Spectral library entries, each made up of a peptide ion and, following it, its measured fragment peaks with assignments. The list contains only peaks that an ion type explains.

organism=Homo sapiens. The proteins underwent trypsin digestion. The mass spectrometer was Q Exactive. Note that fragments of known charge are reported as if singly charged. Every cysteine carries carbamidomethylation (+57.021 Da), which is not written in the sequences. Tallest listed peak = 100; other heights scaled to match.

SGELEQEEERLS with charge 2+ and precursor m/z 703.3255
101.071, int 7 "immonium Q"
102.055, int 47 "immonium E"
145.061, int 34 "b2"
187.071, int 11 "int GE"
215.138, int 8 "int EL-CO"
243.133, int 15 "int EL"
246.109, int 7 "a3"
274.102, int 100 "b3"
375.234, int 10 "y3"
387.186, int 16 "b4"
504.276, int 9 "y4"
633.318, int 30 "y5"
762.361, int 28 "y6"
890.419, int 52 "y7"
1019.464, int 41 "y8"
Est. probability: 99%